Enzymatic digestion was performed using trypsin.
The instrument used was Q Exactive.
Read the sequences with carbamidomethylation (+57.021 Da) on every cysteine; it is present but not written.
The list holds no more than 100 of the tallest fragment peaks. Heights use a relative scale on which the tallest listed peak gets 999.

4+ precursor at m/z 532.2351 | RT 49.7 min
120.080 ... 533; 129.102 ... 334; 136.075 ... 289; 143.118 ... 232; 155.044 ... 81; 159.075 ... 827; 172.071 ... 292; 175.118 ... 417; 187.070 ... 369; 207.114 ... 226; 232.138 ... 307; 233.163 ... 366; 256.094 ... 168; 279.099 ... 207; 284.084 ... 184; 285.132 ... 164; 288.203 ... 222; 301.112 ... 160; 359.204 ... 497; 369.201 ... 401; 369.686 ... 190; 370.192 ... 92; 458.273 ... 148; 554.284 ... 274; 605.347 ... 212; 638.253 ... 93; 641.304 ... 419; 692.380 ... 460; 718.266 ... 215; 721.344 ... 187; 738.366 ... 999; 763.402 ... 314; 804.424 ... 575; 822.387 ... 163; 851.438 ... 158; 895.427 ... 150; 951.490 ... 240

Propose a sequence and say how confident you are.
  DASFHCAAHYDLPSGQHGR	very strong

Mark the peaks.
175.12 is y1, 232.14 is y2, 369.20 is y3, 554.28 is y5, 641.30 is y6, 738.37 is y7, 369.69 is y7^2, 851.44 is y8, 187.07 is b2, 718.27 is b6, 638.25 is b11^2, 721.34 is y7-NH3, 256.09 is b3-H2O, 159.08 is a2, 279.10 is YD internal, 120.08 is imm F, 136.08 is imm Y

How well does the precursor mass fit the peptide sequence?
Referenced to the computed m/z of 532.2369, the error is -3.3 ppm.

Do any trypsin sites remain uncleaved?
No site was missed.